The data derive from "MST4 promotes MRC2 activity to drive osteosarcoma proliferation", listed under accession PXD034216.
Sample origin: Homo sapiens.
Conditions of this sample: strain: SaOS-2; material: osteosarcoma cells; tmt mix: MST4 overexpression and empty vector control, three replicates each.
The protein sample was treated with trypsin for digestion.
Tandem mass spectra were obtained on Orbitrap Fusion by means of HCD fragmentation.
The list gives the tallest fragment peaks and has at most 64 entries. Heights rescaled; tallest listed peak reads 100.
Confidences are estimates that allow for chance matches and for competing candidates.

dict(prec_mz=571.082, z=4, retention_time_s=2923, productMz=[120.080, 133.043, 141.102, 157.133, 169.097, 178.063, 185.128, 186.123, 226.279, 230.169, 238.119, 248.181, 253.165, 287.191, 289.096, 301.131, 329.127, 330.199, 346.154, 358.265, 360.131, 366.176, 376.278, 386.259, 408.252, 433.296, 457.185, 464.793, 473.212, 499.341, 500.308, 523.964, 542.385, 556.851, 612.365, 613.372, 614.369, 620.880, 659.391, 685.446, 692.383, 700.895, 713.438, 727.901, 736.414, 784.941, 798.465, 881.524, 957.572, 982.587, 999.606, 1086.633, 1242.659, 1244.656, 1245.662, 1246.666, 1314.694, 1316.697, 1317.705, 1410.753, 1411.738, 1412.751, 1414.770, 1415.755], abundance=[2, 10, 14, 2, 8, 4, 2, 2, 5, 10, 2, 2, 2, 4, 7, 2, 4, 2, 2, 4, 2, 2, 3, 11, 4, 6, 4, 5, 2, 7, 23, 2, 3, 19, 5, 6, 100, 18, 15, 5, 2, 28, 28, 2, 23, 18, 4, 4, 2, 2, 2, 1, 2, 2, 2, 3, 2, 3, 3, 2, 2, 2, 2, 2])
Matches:
1. (+229.16)-GVLDVPAC(+57.02)QIAIRPEGK(+229.16)	99%
Mods: a TMT 6/10/11-plex tag on the N-terminus, carbamidomethylation on C8 and a TMT 6/10/11-plex tag on K17
Elemental formula: C95[13C]8H175N25[15N]2O28S
Calculated mass: 2280.3030 Da
Share of listed intensity explained: 86%
Source protein: 1-phosphatidylinositol 4,5-bisphosphate phosphodiesterase gamma-1 (PLCG1, P19174)
Position in protein: 874-890
Organism: Homo sapiens
Observed mass: 2280.299 Da
Residues the ladder does not order: P14-E15
Peak annotations:
376.28 y1
433.30 y2
659.39 y4
330.20 y4 2+
408.25 y5 2+
464.79 y6 2+
999.61 y7
500.31 y7 2+
556.85 y8 2+
620.88 y9 2+
700.90 y10 2+
736.41 y11 2+
784.94 y12 2+
287.19 b1
386.26 b2
499.34 b3
614.37 b4
713.44 b5
881.52 b7
798.47 y5-NH3
982.59 y7-NH3
612.37 y9-NH3 2+
692.38 y10-NH3 2+
727.90 y11-NH3 2+
358.27 a2
685.45 a5
141.10 internal-PA-CO
157.13 internal-IA-CO
169.10 internal-PA
185.13 internal-IA
289.10 internal-C(+57.02)Q
329.13 internal-PAC(+57.02)
360.13 internal-AC(+57.02)Q
457.19 internal-PAC(+57.02)Q
133.04 Imm-C(cam)
230.17 intact tag